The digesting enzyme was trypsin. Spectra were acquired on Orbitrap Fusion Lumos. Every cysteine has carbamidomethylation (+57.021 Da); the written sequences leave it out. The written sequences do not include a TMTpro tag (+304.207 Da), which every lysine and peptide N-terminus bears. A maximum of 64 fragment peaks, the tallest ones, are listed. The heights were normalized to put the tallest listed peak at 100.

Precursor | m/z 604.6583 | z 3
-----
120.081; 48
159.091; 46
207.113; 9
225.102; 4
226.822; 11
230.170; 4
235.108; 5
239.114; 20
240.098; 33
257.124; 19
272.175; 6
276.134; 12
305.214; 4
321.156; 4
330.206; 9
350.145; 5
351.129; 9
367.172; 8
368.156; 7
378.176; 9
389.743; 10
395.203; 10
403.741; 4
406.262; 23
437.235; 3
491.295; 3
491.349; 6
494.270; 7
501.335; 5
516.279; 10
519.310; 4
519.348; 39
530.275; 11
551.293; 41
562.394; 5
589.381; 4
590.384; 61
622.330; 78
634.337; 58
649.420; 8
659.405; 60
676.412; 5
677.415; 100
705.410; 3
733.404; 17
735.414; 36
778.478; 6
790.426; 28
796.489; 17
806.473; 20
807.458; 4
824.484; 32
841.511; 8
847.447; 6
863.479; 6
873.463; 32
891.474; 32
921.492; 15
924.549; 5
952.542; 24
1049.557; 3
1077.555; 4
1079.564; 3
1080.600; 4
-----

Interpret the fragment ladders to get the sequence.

Precursor m/z 604.6583, charge 3+, neutral mass 1810.953 Da.

y series, C-terminal end first, starting from the mass of water plus a proton (19.018):
y(n) 395.203: +376.185 = a gap (residues unknown)
y(n) 494.270: +99.067 = V
y(n) 551.293: +57.023 = G
y(n) 622.330: +71.037 = A
y(n) 735.414: +113.084 = L/I
y(n) 921.492: +186.078 = W
y(n) 1079.564: +158.072 = possibly A + S, or G + T (order not shown)
Gap from the last y ion to MH+: 732.40 = a gap (residues unknown)

b ions in order from the N-terminus, measured from a proton (1.007):
b2 519.310: +518.303 = possibly D + V, after taking off the terminal +304.21 (order not shown)
b3 634.337: +115.027 = D
b4 733.404: +99.067 = V
b5 790.426: +57.022 = G
b6 891.474: +101.048 = T
b7 1077.555: +186.081 = W

These singly charged ions give only part of the sequence: [gap 518.303]DVGTWLAGV[gap 376.185]. L is written for L/I.

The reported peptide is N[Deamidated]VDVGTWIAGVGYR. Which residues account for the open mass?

518.303 Da is [TMTpro]-N[Deamidated]V, whose residues add up to 518.303.
376.185 Da is GYR, whose residues add up to 376.186.
The peptide's calculated mass is 1810.954 Da.

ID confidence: 98%
Interpreted peaks: imm. W = 159.09; whole tag = 305.21; y(2)-NH3 = 321.16; y(3)-NH3 = 378.18; y(3) = 395.20; y(4) = 494.27; b(2) = 519.31; y(5) = 551.29; y(6) = 622.33; b(3) = 634.34; a(4) = 705.41; b(4) = 733.40; y(7) = 735.41; b(5) = 790.43; a(6) = 863.48; b(6)-H2O = 873.46; b(6) = 891.47; y(8) = 921.49; a(7) = 1049.56; b(7) = 1077.56; y(10) = 1079.56